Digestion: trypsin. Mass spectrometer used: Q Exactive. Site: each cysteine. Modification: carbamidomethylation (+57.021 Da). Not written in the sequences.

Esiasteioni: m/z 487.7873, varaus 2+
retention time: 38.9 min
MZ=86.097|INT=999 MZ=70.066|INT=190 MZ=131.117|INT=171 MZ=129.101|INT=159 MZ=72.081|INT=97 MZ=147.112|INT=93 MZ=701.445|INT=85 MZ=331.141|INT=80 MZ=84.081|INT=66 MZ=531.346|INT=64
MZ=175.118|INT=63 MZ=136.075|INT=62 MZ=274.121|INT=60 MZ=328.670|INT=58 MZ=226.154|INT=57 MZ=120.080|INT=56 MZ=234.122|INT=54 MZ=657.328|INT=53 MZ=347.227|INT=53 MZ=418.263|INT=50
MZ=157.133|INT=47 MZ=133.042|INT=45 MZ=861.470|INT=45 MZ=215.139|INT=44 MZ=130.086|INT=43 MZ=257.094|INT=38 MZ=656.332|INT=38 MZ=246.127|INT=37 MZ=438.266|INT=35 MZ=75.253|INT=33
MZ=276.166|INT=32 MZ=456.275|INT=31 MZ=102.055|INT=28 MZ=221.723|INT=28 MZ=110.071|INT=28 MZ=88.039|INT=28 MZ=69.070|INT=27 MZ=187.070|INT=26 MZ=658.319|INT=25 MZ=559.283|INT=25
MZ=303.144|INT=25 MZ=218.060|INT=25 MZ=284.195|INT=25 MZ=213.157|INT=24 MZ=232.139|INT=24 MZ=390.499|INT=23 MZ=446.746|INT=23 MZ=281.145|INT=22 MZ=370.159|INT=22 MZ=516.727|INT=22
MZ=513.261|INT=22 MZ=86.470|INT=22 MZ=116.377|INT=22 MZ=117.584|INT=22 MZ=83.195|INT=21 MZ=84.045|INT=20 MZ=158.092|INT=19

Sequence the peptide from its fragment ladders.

The precursor's neutral mass is 973.560 Da, given m/z 487.7873 and charge 2+.

y ladder, starting at 19.018 for water plus a proton, read from the C-terminus:
y1 147.112: +128.094 = K
y3 347.227: +200.115 = a gap (could be L/I + S, or T + V, in either order)
y4 418.263: +71.036 = A
y5 531.346: +113.083 = L/I
y7 701.445: +170.099 = a gap (could be A + V, or G + L/I, in either order)
y8 861.470: +160.025 = C(+57.02)
From the final y ion to the full peptide (MH+): 113.10 = L/I

From the N-terminus, the b series, with one proton (1.007) as its origin:
b2 274.121: +273.114 = a gap (could be C(+57.02) + L/I, or S + W, in either order)
b3 331.141: +57.020 = G

Between the cleavages of b 331.141 and y 531.346, by the precursor mass: 113.09 = L/I

So far the sequence reads LCGLLA(200.115 Da)K, with masses in place of the unread parts. L is written for L/I.

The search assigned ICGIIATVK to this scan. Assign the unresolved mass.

200.115 = TV (calculated 200.116)
Its calculated mass is 973.563 Da, and the precursor gives 973.560.

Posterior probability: 99%
Assigned peaks: 86.097 is immonium L/I; 129.101 is y1-H2O; 72.081 is immonium V; 147.112 is y1; 701.445 is y7; 331.141 is b3; 84.081 is immonium K-NH3; 531.346 is y5; 274.121 is b2; 347.227 is y3; 418.263 is y4; 133.042 is immonium C(cam); 861.470 is y8; 130.086 is y1-NH3; 246.127 is a2; 303.144 is a3; 284.195 is internal GII